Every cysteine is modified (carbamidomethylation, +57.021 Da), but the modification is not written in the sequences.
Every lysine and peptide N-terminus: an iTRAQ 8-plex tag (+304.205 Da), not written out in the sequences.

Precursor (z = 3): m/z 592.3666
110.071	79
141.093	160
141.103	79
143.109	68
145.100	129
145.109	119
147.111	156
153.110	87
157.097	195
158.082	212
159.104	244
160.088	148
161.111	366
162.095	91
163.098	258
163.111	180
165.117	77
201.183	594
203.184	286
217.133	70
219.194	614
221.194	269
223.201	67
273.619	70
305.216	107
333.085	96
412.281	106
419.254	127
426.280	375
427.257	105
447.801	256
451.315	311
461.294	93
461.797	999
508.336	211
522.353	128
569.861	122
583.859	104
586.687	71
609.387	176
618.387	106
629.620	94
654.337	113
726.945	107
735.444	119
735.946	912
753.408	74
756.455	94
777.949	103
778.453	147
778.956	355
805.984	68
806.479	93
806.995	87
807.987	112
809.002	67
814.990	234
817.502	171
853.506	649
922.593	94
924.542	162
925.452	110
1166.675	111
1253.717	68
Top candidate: NKAPFTGK - 99%
Modifications: only the fixed ones
Precursor mass error: -5.0 ppm
Share of listed intensity explained: 29%
Cleavages seen: 7 of 7
Stretches of unproven order: none
Peak annotations:
| m/z | ion |
|---|---|
| 461.797 | b3(2+) |
| 853.506 | y5 |
| 426.280 | b2(2+) |
| 451.315 | y1 |
| 508.336 | y2 |
| 609.387 | y3 |
| 924.542 | y6 |
| 419.254 | b1 |
| 305.216 | intact tag |
| 427.257 | y5(2+) |
| 583.859 | b5(2+) |
| 922.593 | b3 |
| 756.455 | y4 |
| 586.687 | prec-NH3(3+) |

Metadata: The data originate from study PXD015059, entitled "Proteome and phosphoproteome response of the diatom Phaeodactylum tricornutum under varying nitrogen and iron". Derived from Phaeodactylum tricornutum. Experimental condition: material: cells; fraction: fraction 1. Mass spectrometer used: LTQ Orbitrap Velos.